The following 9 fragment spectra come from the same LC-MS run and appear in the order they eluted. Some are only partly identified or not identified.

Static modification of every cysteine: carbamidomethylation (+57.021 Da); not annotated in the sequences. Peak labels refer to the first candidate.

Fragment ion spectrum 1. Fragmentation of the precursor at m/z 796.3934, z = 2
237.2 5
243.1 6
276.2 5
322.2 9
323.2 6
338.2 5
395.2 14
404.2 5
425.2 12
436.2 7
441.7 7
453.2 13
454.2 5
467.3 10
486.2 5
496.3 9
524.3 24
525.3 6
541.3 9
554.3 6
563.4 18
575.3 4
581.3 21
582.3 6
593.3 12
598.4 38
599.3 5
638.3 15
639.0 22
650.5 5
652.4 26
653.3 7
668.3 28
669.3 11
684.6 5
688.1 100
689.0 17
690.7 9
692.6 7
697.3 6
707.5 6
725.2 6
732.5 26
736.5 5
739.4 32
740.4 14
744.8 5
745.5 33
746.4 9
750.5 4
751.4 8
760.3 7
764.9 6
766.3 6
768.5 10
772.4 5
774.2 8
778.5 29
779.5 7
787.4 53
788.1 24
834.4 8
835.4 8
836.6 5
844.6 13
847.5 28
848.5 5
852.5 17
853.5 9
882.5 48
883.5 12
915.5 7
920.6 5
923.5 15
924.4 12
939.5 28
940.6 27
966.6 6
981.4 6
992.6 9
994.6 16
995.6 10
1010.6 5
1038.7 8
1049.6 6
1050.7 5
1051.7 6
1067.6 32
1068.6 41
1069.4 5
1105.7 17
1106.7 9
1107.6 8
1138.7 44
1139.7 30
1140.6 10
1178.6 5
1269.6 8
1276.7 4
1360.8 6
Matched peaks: 395.2 = y3; 425.2 = a4; 453.2 = b4; 454.2 = b4 M+1; 496.3 = a5; 524.3 = b5; 525.3 = b5 M+1; 581.3 = y4; 582.3 = y4 M+1; 638.3 = y11 2+; 652.4 = b6; 653.3 = b6 M+1; 668.3 = y5; 669.3 = y5 M+1; 688.1 = y12 2+; 739.4 = y6 or b7; 745.5 = y13 2+; 834.4 = b8-H2O or y7-H2O; 852.5 = y7 or b8; 923.5 = b9; 939.5 = y8; 992.6 = b10-H2O; 1010.6 = b10; 1049.6 = y9-H2O; 1050.7 = y9-H2O M+1; 1067.6 = y9; 1138.7 = y10; 1139.7 = y10 M+1; 1178.6 = b11-H2O
Peptide: TDVHAQSLASWYGR with an M+1 precursor
How sure: near certain, 99%
PTMs: none
Share of listed intensity explained: 41%
Bond coverage: 9 of 13
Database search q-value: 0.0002
Measured neutral mass: 1590.772 Da (M+1 peak)
Order not fixed by the main ion series: S7-A9, Y12-R14

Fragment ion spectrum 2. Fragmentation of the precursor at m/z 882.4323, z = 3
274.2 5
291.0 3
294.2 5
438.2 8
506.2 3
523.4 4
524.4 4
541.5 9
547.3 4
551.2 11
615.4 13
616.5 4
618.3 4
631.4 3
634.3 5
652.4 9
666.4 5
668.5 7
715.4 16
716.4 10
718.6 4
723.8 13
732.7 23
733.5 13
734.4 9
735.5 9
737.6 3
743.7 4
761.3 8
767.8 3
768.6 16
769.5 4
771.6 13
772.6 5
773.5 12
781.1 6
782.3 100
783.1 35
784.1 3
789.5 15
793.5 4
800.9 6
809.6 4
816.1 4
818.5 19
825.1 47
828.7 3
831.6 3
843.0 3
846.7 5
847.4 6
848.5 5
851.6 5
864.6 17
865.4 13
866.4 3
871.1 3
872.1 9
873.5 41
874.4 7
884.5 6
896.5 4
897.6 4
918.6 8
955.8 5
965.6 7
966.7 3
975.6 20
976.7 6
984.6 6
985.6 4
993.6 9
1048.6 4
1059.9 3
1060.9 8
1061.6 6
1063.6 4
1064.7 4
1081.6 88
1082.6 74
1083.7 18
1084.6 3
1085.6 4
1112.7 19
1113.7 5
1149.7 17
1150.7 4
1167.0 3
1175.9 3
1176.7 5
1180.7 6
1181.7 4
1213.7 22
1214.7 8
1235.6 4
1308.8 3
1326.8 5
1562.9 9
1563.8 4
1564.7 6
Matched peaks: 294.2 = b2; 541.5 = y11 2+; 547.3 = y5; 715.4 = y7; 732.7 = b12 2+; 768.6 = y8-H2O; 773.5 = b13-H2O 2+; 782.3 = b13 2+; 789.5 = b7; 965.6 = b17 2+; 984.6 = y10; 985.6 = y10 M+1; 1063.6 = y11-H2O; 1081.6 = y11; 1082.6 = y11 M+1; 1112.7 = b21-H2O 2+; 1180.7 = y12; 1181.7 = y12 M+1; 1308.8 = y13
Peptide: HRPGPEN(+0.98)MEWTQVPTPAPASGEVR with an M+1 precursor
How sure: toss-up, 40%
Alternative assignments: HRPGPENMEWTQVPTPAPASGEVR with an M+2 precursor - toss-up, 40%; HRPGPENMEWTQ(+0.98)VPTPAPASGEVR with an M+1 precursor - long shot, 5%
Deamidation and a 13C precursor both add about 1 Da.
Protein match: NAD(P)H-quinone oxidoreductase (L860_09015, A0A9X5LSX5)
Residues: 18-41
Measured neutral mass: 2644.275 Da (M+1 peak)

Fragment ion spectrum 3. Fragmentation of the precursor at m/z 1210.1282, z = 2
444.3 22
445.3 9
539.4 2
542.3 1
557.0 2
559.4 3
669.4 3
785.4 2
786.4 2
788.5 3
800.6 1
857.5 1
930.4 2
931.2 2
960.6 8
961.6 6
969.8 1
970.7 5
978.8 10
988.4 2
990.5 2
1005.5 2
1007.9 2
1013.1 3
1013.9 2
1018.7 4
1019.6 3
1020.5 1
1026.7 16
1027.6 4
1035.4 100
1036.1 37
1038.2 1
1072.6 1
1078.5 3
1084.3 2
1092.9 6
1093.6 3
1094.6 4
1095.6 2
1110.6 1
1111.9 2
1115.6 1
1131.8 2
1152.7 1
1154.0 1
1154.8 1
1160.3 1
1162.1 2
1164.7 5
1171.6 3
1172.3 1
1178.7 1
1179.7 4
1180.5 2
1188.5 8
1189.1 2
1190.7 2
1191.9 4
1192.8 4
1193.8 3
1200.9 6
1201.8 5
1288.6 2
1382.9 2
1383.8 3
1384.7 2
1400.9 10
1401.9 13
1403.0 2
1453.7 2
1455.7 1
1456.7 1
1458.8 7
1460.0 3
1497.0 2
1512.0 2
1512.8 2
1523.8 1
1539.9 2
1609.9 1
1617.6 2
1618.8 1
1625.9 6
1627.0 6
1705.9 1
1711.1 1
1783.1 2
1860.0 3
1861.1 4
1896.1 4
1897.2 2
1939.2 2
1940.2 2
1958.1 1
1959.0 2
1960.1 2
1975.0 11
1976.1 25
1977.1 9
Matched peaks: 444.3 = y4; 559.4 = y5; 960.6 = y8; 961.6 = y8 M+1; 978.8 = y17 2+; 1018.7 = b9; 1019.6 = b9 M+1; 1035.4 = y18 2+; 1092.9 = y19 2+; 1383.8 = y12-NH3; 1384.7 = y12-NH3 M+1; 1400.9 = y12; 1458.8 = b13; 1460.0 = b13 M+1; 1860.0 = b16; 1861.1 = b16 M+1; 1975.0 = b17
Peptide: YADIPSSQRPLTECLKDVVAR with an M+1 precursor
How sure: near certain, 98%
PTMs: only the fixed ones
Share of listed intensity explained: 41%
Bond coverage: 7 of 20
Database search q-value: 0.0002
Protein match: 2,3-bisphosphoglycerate-dependent phosphoglycerate mutase (gpmA, A0A9X5LT31)
Residues: 139-159
Measured neutral mass: 2418.242 Da (M+1 peak)
Order not fixed by the main ion series: Y1-A2, P5-R9, P10-E13, C14-K16, V18-R21

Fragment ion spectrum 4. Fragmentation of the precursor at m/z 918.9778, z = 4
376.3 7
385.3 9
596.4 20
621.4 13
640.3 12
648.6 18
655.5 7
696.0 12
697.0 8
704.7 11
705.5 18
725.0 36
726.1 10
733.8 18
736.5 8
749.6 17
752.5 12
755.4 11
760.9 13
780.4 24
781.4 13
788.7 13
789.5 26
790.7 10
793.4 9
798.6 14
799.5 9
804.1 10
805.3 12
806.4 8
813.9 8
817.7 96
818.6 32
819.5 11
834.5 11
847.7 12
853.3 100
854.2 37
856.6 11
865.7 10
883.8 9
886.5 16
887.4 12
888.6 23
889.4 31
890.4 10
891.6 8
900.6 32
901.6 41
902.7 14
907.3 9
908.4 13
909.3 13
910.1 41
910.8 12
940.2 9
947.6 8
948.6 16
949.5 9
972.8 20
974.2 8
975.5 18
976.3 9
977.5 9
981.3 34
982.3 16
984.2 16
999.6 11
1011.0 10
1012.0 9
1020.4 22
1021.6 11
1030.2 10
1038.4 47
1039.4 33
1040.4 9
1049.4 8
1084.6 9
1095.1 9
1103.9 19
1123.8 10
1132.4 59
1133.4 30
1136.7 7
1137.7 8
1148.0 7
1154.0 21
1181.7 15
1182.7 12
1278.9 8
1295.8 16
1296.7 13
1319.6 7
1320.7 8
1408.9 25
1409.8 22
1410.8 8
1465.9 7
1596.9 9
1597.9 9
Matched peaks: 385.3 = y3; 621.4 = y5; 648.6 = b12 2+; 725.0 = y13 2+; 736.5 = y22 3+; 749.6 = y6; 752.5 = b7; 793.4 = y24 3+; 817.7 = y16 2+; 853.3 = y17 2+; 856.6 = b16 2+; 886.5 = y7; 888.6 = y18 2+; 975.5 = b19-H2O 2+ or b30 3+; 977.5 = b9; 981.3 = y20 2+; 999.6 = y8; 1038.4 = y21 2+; 1132.4 = y23 2+; 1136.7 = y9; 1181.7 = b11; 1182.7 = b11 M+1; 1278.9 = y11; 1295.8 = b12; 1296.7 = b12 M+1; 1319.6 = y26 2+; 1408.9 = b13; 1409.8 = b13 M+1; 1465.9 = b14; 1596.9 = b15; 1597.9 = b15 M+1
Peptide: VLTDVSHPQGFNIGMN(+0.98)QGAAGGAGIAAHLHQHVLPR with an M+1 precursor
How sure: toss-up, 45%
Alternative assignments: VLTDVSHPQGFNIGMNQGAAGGAGIAAHLHQHVLPR with an M+2 precursor - long shot, 25%; VLTDVSHPQGFN(+0.98)IGMNQGAAGGAGIAAHLHQHVLPR with an M+1 precursor - long shot, 15%
Deamidation and a 13C precursor both add about 1 Da.
Protein match: HIT family hydrolase (L860_04650, A0A9X5LUA3)
Residues: 110-145
Measured neutral mass: 3671.882 Da (M+1 peak)

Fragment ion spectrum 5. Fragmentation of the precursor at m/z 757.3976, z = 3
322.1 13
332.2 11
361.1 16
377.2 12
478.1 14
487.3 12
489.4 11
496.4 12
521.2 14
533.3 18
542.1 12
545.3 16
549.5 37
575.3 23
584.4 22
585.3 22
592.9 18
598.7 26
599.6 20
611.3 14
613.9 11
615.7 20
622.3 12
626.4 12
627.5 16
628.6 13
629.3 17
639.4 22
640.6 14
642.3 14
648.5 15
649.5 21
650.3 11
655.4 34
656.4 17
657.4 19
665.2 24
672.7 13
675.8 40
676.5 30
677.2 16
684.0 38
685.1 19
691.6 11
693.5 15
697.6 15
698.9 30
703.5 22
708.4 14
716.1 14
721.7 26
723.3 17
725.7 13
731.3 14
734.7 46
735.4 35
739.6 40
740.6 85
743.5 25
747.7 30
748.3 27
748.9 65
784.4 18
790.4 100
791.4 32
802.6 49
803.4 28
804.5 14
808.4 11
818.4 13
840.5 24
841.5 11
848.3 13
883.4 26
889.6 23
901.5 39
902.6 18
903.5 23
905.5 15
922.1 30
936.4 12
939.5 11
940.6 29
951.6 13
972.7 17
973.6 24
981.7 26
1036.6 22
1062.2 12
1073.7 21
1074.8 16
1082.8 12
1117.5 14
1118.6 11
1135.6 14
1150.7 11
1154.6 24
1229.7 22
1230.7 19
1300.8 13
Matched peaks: 549.5 = b9 2+; 584.4 = y6; 615.7 = y13 2+; 649.5 = b11 2+; 655.4 = y7; 656.4 = y7 M+1; 657.4 = b5-H2O; 675.8 = b19 3+ or b12-H2O 2+; 684.0 = y14 2+; 734.7 = b13 2+; 740.6 = y15 2+; 790.4 = b6; 791.4 = b6 M+1; 802.6 = y8; 803.4 = y8 M+1; 901.5 = y9; 902.6 = y9 M+1; 903.5 = b7; 1062.2 = b20 2+; 1073.7 = y11; 1074.8 = y11 M+1; 1229.7 = y13; 1230.7 = y13 M+1
Peptide: LREEFDIHGVTAVFAGSHGVK with an M+1 precursor
How sure: near certain, 99%
PTMs: none
Share of listed intensity explained: 35%
Bond coverage: 11 of 20
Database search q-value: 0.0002
Protein match: Glycosyltransferase, group 1 family protein (H641_03727, U1GGB8)
Residues: 614-634
Measured neutral mass: 2269.171 Da (M+1 peak)
Order not fixed by the main ion series: L1-D6, G16-V20

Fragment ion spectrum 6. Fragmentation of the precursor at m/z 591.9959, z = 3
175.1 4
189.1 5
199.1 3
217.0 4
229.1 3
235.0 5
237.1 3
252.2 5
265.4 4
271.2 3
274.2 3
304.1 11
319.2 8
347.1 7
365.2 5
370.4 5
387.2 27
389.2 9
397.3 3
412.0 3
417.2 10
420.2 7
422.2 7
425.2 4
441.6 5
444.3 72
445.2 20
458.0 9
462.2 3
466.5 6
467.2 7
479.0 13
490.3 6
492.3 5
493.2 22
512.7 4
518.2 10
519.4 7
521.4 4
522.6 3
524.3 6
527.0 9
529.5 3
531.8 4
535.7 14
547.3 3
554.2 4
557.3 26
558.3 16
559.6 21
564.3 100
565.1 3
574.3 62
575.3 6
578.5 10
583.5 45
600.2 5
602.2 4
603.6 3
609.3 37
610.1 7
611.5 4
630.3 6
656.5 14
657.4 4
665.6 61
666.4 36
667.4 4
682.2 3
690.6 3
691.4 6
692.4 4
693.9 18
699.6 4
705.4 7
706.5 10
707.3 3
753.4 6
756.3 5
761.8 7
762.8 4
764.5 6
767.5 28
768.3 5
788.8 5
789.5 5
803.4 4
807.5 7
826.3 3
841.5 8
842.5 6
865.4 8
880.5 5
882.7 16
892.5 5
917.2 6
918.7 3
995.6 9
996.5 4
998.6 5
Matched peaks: 175.1 = y1; 387.2 = y3; 417.2 = b8 2+; 444.3 = y4; 445.2 = y4 M+1; 458.0 = b9-H2O 2+; 490.3 = b5; 557.3 = y5; 559.6 = b11 2+; 609.3 = b12 2+; 656.5 = y6 or b13-H2O 2+; 665.6 = b13 2+; 693.9 = b14 2+; 841.5 = y8
Peptide: HGVPVIETVNAVIGPDR with an M+1 precursor
How sure: very likely, 90%
Alternative assignments: HGVPVIETVN(+0.98)AVIGPDR - long shot, 10%
Deamidation and a 13C precursor both add about 1 Da.
PTMs: none
Share of listed intensity explained: 31%
Bond coverage: 8 of 16
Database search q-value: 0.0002
Protein match: Phosphatase (L860_09415, A0A9X5LTQ3)
Residues: 52-68
Measured neutral mass: 1772.966 Da (M+1 peak)
Order not fixed by the main ion series: H1-V5, I6-T8, N10-A11, P15-D16

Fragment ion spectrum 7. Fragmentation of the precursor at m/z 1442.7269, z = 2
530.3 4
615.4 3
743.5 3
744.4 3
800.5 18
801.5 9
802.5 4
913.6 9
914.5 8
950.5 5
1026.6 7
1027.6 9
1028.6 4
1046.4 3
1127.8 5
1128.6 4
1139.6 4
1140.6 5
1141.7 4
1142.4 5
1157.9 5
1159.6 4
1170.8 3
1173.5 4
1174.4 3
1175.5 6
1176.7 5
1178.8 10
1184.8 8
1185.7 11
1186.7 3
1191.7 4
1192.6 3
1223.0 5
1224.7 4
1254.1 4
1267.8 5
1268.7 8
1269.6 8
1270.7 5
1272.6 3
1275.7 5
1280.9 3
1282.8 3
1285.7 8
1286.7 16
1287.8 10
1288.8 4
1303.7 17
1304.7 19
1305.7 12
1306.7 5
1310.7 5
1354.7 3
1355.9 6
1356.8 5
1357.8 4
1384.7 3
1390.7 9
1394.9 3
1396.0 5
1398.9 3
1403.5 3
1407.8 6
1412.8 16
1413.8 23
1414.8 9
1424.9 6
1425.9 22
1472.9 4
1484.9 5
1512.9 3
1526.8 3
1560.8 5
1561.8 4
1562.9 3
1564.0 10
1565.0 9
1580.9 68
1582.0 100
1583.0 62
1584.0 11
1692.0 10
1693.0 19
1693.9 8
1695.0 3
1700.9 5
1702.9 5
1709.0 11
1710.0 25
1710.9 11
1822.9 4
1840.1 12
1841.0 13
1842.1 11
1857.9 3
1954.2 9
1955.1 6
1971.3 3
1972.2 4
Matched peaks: 530.3 = b5; 615.4 = y7; 743.5 = y9; 800.5 = y10; 801.5 = y10 M+1; 913.6 = y11; 1026.6 = y12; 1027.6 = b10-H2O; 1127.8 = y13; 1128.6 = y13 M+1; 1159.6 = b11-NH3; 1184.8 = y14; 1286.7 = b12-H2O; 1287.8 = b12-H2O M+1; 1304.7 = b12; 1305.7 = b12 M+1; 1355.9 = y16; 1356.8 = y16 M+1; 1384.7 = b13-NH3; 1412.8 = y17; 1472.9 = b14; 1564.0 = y19-NH3; 1565.0 = y19-NH3 M+1; 1580.9 = y19; 1692.0 = y20-NH3; 1700.9 = b17; 1709.0 = y20; 1822.9 = y21-NH3; 1840.1 = y21; 1841.0 = y21 M+1
Peptide: LSTQ(+0.98)VGANCLMQPAGGNGTLLGGASGVAPGK
How sure: long shot, 30%
Alternative assignments: LSTQVGAN(+0.98)CLMQPAGGNGTLLGGASGVAPGK - long shot, 25%; LSTQVGANCLMQPAGGN(+0.98)GTLLGGASGVAPGK - long shot, 10%
Same sequence; the site is what is uncertain.
Measured neutral mass: 2883.439 Da

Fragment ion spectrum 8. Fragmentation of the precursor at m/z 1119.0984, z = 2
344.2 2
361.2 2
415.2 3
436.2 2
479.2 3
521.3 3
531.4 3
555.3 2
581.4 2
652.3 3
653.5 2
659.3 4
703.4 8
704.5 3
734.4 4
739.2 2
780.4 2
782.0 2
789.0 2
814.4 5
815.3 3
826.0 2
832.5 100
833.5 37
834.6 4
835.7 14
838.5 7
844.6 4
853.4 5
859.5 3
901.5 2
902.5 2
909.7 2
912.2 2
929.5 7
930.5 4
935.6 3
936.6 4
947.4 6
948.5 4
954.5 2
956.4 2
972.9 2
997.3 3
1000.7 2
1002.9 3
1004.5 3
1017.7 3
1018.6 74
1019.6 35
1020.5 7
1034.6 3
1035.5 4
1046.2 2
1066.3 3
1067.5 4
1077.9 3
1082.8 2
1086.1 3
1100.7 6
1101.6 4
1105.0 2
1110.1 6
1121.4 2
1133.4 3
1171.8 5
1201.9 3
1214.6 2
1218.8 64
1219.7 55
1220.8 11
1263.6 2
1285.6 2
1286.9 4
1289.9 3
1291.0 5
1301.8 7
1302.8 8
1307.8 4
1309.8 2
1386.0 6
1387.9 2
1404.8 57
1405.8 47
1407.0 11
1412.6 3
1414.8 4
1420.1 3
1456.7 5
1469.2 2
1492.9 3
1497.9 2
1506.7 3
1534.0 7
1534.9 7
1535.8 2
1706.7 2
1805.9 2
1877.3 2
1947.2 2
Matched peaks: 344.2 = y2-NH3; 361.2 = y2; 415.2 = y3-NH3; 531.4 = y4; 703.4 = y6; 704.5 = y6 M+1; 814.4 = y7-H2O; 815.3 = y7-H2O M+1; 832.5 = y7; 833.5 = y7 M+1; 835.7 = y15 2+; 929.5 = y8-H2O; 935.6 = b9; 947.4 = y8; 948.5 = y8 M+1; 1018.6 = y9; 1019.6 = y9 M+1; 1218.8 = b12; 1219.7 = b12 M+1; 1289.9 = b13; 1301.8 = y12; 1404.8 = b14; 1405.8 = b14 M+1
Peptide: AIPGLDVIRPADAN(+0.98)ETAVAWR with an M+1 precursor
How sure: very likely, 90%
PTMs: deamidation on N14
Share of listed intensity explained: 67%
Bond coverage: 8 of 20
Measured neutral mass: 2236.182 Da (M+1 peak)
Order not fixed by the main ion series: A1-D6, V7-R9, P10-D12, T16-A17, V18-A19, W20-R21

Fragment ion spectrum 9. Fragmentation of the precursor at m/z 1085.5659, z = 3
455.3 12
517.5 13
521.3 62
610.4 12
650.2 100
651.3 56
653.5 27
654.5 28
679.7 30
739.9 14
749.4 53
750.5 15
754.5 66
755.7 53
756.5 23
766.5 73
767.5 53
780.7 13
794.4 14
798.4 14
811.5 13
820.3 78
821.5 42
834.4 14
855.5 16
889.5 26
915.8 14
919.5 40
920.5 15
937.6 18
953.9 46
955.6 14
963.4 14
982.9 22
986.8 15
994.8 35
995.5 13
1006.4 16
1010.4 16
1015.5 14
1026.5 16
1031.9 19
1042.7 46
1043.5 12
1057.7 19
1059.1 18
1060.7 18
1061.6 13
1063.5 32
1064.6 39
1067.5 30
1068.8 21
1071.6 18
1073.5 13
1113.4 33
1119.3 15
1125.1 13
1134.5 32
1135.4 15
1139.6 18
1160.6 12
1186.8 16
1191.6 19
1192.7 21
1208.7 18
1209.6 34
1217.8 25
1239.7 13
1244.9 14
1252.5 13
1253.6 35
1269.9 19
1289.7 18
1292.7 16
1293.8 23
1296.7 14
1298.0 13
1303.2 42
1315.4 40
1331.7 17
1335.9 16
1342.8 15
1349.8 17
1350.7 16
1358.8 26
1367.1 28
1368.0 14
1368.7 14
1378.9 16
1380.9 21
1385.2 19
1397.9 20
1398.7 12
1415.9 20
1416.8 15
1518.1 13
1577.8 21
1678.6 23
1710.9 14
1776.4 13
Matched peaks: 521.3 = y3; 610.4 = b7; 650.2 = y4; 651.3 = y4 M+1; 749.4 = y5; 750.5 = y5 M+1; 766.5 = b8; 820.3 = y6; 821.5 = y6 M+1; 919.5 = y7; 920.5 = y7 M+1; 994.8 = b10; 1006.4 = y8; 1060.7 = b21 2+; 1063.5 = y9; 1134.5 = y10; 1135.4 = y10 M+1; 1191.6 = y11; 1217.8 = b25 2+; 1253.6 = b26 2+; 1292.7 = y12; 1303.2 = b27 2+; 1331.7 = y13-H2O; 1349.8 = y13 or a14; 1577.8 = y15
Peptide: AVALAALRPMPGQTLWDLGTGAGSVAVEWCR with an M+1 precursor
How sure: very likely, 95%
PTMs: only the fixed ones
Share of listed intensity explained: 36%
Bond coverage: 14 of 30
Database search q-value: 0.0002
Measured neutral mass: 3253.676 Da (M+1 peak)
Order not fixed by the main ion series: A1-L7, P9-M10, P11-W16, D17-G19, W29-R31

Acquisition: The sample was taken from Cutibacterium granulosum DSM 20700. Proteins were proteolysed with trypsin. The measurements used Orbitrap Fusion Lumos as the mass spectrometer and CID for fragmentation. Fragment masses are of low resolution, good to about 0.5 m/z.